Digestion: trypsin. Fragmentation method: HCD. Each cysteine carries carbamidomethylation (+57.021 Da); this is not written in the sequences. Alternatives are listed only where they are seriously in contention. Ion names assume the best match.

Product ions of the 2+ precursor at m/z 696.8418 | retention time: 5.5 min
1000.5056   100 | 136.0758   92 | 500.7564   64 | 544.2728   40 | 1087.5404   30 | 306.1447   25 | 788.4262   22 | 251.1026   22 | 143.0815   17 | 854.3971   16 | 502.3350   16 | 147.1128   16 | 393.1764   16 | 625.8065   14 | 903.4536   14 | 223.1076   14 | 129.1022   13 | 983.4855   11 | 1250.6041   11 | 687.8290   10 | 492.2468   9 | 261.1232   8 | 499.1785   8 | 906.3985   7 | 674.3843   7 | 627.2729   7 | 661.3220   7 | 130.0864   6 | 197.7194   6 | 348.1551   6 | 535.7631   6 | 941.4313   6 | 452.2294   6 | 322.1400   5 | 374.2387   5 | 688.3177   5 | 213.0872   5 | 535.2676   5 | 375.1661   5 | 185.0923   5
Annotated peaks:
* 147.1128 = y(1)
* 374.2387 = y(3)
* 502.3350 = y(4)
* 674.3843 = y(6)
* 788.4262 = y(7)
* 903.4536 = y(8)
* 452.2294 = y(8)++
* 1000.5056 = y(9)
* 500.7564 = y(9)++
* 1087.5404 = y(10)
* 544.2728 = y(10)++
* 1250.6041 = y(11)
* 625.8065 = y(11)++
* 661.3220 = y(12)++
* 143.0815 = b(2)
* 306.1447 = b(3)
* 393.1764 = b(4)
* 129.1022 = y(1)-H2O
* 130.0864 = y(1)-NH3
* 983.4855 = y(9)-NH3
* 492.2468 = y(9)-NH3++
* 535.2676 = y(10)-H2O++
* 535.7631 = y(10)-NH3++
* 375.1661 = b(4)-H2O
* 687.8290 = precursor-H2O++
* 185.0923 = int. SP
* 213.0872 = int. PD
* 223.1076 = int. YS-CO
* 251.1026 = int. YS
* 322.1400 = int. AYS
* 348.1551 = int. YSP
* 499.1785 = int. PDNGD
* 627.2729 = int. PDNGDK
* 136.0758 = Y immonium
Best match: AAYSPDNGDKNIK
Confidence: 0.99
Modifications: none
Formula: C59H93N17O22
Calculated monoisotopic mass: 1391.6681 Da
Precursor mass error: +0.7 ppm
Cleavages seen: 10 of 12
Order not shown by the fragments: G8-D9, N11-I12